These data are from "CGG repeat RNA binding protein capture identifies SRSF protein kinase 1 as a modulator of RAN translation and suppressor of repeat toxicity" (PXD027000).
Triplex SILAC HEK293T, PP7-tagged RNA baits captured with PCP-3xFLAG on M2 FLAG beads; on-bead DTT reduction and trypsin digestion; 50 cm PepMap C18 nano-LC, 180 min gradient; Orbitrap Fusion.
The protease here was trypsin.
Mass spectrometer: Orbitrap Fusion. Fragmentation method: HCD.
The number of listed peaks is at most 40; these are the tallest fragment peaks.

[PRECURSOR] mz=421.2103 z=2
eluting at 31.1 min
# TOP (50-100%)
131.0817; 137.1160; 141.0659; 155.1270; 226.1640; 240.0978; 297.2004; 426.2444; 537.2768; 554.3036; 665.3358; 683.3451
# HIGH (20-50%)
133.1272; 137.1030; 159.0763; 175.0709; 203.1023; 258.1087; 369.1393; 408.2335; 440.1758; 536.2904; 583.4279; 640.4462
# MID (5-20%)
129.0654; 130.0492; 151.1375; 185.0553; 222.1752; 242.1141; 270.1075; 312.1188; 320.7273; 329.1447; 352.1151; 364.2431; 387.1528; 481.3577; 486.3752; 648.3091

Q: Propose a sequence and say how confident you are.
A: GTEQEAAK[Label:13C(6)15N(2)] - almost certain, 99%

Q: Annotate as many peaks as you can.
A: {"131.0817": "a2", "137.1160": "y1-H2O", "141.0659": "b2-H2O", "155.1270": "y1", "159.0763": "b2", "226.1640": "y2", "240.0978": "int(EQ-H2O)", "258.1087": "int(EQ)", "270.1075": "b3-H2O", "297.2004": "y3", "329.1447": "int(QEA)", "369.1393": "int(EQE-H2O)", "387.1528": "int(EQE)", "408.2335": "y4-H2O", "426.2444": "y4", "536.2904": "y5-H2O", "537.2768": "y5-NH3", "554.3036": "y5", "665.3358": "y6-H2O", "683.3451": "y6"}

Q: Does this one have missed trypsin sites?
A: No site was missed.

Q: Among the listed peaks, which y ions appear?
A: y1, y2, y3, y4, y5 and y6.

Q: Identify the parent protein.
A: Thyroid hormone receptor-associated protein 3 (THRAP3, Q9Y2W1), residues 661 to 668.

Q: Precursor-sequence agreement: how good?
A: Calculated m/z 421.2107 implies an error of -1.0 ppm.